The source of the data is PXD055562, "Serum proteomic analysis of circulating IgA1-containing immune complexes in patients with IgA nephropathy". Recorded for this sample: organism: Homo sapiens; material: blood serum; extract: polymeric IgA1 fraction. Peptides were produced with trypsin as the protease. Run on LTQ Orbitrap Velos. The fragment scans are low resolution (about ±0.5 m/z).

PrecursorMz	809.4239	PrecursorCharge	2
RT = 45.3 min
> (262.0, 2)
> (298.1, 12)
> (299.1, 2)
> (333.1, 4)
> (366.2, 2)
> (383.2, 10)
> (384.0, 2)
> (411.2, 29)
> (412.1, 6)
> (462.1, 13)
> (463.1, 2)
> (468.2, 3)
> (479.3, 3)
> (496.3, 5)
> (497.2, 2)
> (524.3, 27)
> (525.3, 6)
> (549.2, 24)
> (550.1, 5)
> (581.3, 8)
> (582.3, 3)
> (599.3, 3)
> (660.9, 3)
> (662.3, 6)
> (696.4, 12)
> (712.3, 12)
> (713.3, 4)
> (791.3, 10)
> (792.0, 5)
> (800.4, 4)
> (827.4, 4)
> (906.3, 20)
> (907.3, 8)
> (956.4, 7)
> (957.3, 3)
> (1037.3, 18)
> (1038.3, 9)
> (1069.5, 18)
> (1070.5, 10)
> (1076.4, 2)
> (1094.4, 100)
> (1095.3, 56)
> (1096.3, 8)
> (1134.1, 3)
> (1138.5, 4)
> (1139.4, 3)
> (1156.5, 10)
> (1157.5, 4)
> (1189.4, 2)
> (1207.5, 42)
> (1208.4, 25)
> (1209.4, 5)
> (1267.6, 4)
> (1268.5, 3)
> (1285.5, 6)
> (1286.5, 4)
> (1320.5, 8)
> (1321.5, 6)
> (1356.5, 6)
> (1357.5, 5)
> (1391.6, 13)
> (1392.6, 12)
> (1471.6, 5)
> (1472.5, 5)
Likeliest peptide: IIAILGMDELSEADK - very strong
Molecular formula: C70H120N16O25S; Theoretical neutral mass: 1616.8331 Da; Precursor error: +0.1 ppm; Bonds covered: 13 of 14; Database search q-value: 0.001; Precursor neutral mass: 1616.833 Da; Residues whose order the peaks leave open: none
Fragment ions: y2 at 262.0, y3 at 333.1, y4 at 462.1, y5 at 549.2, y6 at 662.3, y7 at 791.3, y8 at 906.3, y9 at 1037.3, y10 at 1094.4, y11 at 1207.5, y12 at 1320.5, y12^2+ at 660.9, y13 at 1391.6, y13^2+ at 696.4, b3 at 298.1, b4 at 411.2, b5 at 524.3, b6 at 581.3, b7 at 712.3, b8 at 827.4, b9 at 956.4, b10 at 1069.5, b11 at 1156.5, b12 at 1285.5, b13 at 1356.5, b14 at 1471.6, y10-18 at 1076.4, y11-18 at 1189.4, b11-18 at 1138.5, b12-18 at 1267.6, a4 at 383.2, a5 at 496.3, precursor-18^2+ at 800.4, b4 isotope at 412.1, y4 isotope at 463.1, b5 isotope at 525.3, y5 isotope at 550.1, b6 isotope at 582.3, b7 isotope at 713.3, y8 isotope at 907.3, b9 isotope at 957.3, y9 isotope at 1038.3, b10 isotope at 1070.5, y10 isotope at 1095.3, b11-18 isotope at 1139.4, b11 isotope at 1157.5, y11 isotope at 1208.4, b12-18 isotope at 1268.5, b12 isotope at 1286.5, y12 isotope at 1321.5, b13 isotope at 1357.5, y13 isotope at 1392.6, b14 isotope at 1472.5